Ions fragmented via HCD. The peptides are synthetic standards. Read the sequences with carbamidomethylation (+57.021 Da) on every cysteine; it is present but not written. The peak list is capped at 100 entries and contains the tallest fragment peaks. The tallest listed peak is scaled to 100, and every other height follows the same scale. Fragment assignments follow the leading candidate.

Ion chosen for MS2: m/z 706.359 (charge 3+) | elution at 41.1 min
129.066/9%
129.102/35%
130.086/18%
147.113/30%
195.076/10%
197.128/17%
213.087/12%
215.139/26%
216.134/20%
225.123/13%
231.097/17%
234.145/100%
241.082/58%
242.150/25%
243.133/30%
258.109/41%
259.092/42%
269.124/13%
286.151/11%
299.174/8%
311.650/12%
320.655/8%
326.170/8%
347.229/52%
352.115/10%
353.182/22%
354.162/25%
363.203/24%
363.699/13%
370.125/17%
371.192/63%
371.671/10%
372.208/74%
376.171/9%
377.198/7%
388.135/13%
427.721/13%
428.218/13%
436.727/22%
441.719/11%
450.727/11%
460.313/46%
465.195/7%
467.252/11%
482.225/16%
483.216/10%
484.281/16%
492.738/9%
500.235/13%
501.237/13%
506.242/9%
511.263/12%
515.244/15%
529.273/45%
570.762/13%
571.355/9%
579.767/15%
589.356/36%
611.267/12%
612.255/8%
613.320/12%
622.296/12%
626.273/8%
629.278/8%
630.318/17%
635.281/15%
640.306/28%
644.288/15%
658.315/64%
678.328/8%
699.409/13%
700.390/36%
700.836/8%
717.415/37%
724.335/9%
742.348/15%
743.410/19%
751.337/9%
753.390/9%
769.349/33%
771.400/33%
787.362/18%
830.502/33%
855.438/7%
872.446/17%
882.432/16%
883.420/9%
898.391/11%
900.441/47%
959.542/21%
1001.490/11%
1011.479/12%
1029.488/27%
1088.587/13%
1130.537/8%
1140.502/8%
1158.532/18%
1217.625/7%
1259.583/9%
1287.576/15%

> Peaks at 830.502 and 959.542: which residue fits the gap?
Gap 129.040: glutamate (E), residue mass 129.043.

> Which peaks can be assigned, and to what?
m/z 147.11: y1+
m/z 234.15: y2+
m/z 347.23: y3+
m/z 460.31: y4+
m/z 589.36: y5+
m/z 717.42: y6+
m/z 830.50: y7+
m/z 959.54: y8+
m/z 1088.59: y9+
m/z 1217.63: y10+
m/z 286.15: b2+
m/z 529.27: b4+
m/z 658.32: b5+
m/z 771.40: b6+
m/z 900.44: b7+
m/z 450.73: b7++
m/z 1029.49: b8+
m/z 515.24: b8++
m/z 1158.53: b9+
m/z 579.77: b9++
m/z 1287.58: b10+
m/z 644.29: b10++
m/z 700.84: b11++
m/z 129.10: y1-H2O+
m/z 130.09: y1-NH3+
m/z 216.13: y2-H2O+
m/z 699.41: y6-H2O+
m/z 700.39: y6-NH3+
m/z 269.12: b2-NH3+
m/z 511.26: b4-H2O+
m/z 640.31: b5-H2O+
m/z 320.66: b5-H2O++
m/z 753.39: b6-H2O+
m/z 377.20: b6-H2O++
m/z 882.43: b7-H2O+
m/z 883.42: b7-NH3+
m/z 441.72: b7-H2O++
m/z 1011.48: b8-H2O+
m/z 506.24: b8-H2O++
m/z 570.76: b9-H2O++
m/z 635.28: b10-H2O++
m/z 630.32: a5+
m/z 743.41: a6+
m/z 872.45: a7+
m/z 1001.49: a8+
m/z 1130.54: a9+
m/z 1259.58: a10+
m/z 215.14: int(EL-CO)
m/z 225.12: int(EL-H2O)
m/z 231.10: int(EE-CO)
m/z 241.08: int(EE-H2O)
m/z 242.15: int(LQ)
m/z 243.13: int(EL)
m/z 258.11: int(QE)
m/z 259.09: int(EE)
m/z 353.18: int(ELQ-H2O)
m/z 370.13: int(EEE-H2O)
m/z 371.19: int(ELQ)
m/z 388.14: int(EEE)
m/z 484.28: int(LQEL)
m/z 500.24: int(EELQ)

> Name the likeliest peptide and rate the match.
{"ERKDELEEEELQELLSK": "99%"}

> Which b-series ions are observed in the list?
b2, b4, b5, b6, b7, b8, b9, b10 and b11.

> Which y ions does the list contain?
y1, y2, y3, y4, y5, y6, y7, y8, y9 and y10.